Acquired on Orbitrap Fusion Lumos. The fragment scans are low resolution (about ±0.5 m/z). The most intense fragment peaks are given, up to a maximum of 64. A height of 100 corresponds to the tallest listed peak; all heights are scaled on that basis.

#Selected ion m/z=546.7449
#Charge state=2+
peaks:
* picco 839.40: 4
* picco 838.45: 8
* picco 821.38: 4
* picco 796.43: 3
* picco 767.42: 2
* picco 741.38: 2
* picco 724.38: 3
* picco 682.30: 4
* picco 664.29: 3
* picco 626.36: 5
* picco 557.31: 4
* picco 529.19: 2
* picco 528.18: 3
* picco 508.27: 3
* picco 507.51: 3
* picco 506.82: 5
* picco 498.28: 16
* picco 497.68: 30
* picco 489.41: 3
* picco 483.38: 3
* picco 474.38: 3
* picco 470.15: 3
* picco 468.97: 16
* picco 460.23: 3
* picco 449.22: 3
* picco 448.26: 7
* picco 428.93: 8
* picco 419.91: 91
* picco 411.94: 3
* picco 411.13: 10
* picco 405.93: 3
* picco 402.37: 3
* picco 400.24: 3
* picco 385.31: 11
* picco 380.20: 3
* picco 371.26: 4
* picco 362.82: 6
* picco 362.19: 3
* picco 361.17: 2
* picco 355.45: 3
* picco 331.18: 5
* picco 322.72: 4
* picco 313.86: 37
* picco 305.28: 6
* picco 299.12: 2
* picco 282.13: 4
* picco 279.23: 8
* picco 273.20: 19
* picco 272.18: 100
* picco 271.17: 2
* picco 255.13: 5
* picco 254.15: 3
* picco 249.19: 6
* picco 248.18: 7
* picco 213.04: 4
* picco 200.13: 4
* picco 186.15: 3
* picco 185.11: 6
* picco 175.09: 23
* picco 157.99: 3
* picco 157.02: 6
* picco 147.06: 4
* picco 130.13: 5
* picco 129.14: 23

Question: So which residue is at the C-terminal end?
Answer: Arginine, symbol R.

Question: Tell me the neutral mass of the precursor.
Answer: 1091.475 Da; that is (m/z − 1.00728) times 2.

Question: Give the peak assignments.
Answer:
- 419.91: y7-H3PO4 2+ or y6 2+
- 313.86: y5-H3PO4 2+
- 497.68: p-H3PO4 2+
- 175.09: y1
- 129.14: a2
- 468.97: y7 2+
- 411.13: y6-H2O 2+ or b8-H3PO4 2+
- 838.45: y7-H3PO4
- 331.18: y2
- 626.36: y5-H3PO4
- 821.38: y6-H2O
- 557.31: y4
- 724.38: y5
- 254.15: b3
- 460.23: y3
- 664.29: b7-H3PO4
- 741.38: y6-H3PO4

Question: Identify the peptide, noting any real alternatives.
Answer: GVPDS[Phospho]PERR
Probability correct: 99%

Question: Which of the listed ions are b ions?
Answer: b3.